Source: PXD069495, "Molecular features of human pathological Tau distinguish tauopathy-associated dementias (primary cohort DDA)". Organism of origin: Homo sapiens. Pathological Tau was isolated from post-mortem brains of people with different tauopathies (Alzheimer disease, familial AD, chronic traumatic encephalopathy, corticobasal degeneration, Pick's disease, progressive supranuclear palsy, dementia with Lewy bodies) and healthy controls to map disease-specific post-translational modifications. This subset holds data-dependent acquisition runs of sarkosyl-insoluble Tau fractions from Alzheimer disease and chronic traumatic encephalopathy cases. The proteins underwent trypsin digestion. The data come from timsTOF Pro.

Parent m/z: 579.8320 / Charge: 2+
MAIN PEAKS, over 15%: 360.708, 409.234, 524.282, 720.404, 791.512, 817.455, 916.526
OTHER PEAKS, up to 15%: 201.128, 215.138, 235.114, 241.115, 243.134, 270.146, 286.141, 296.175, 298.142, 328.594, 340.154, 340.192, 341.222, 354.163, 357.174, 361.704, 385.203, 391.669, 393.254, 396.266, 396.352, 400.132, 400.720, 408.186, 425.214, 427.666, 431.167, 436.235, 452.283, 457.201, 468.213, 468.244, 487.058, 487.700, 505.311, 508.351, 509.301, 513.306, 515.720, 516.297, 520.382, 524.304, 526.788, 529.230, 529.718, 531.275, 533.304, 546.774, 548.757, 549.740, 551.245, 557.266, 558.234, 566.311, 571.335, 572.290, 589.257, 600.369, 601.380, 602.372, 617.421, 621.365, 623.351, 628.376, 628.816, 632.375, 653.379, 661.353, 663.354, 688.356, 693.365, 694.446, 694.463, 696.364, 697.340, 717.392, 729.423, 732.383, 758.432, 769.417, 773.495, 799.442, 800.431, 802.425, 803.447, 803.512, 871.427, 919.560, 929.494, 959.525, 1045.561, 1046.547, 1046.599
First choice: LEVPPVVYSR
Chance of being right: 99%
Runners-up: nothing close
Theoretical neutral mass: 1157.6445 Da
Precursor mass error: +4.3 ppm
Bonds covered: 7 of 9
Protein match: Cytosolic acyl coenzyme A thioester hydrolase (ACOT7, O00154)
Position in protein: 174-183
Taxon: Homo sapiens
Observed mass: 1157.649 Da
Order not shown by the fragments: Y8-R10
Labelled peaks: y7 817.455, y6 720.404, y7 2+ 409.234, y4 524.282, y6 2+ 360.708, y8 916.526, y5 623.351, b2 243.134, y7-NH3 800.431, y9 1045.561, y7-H2O 799.442, y3 425.214, y3-NH3 408.186, y7-NH3 2+ 400.720, a2 215.138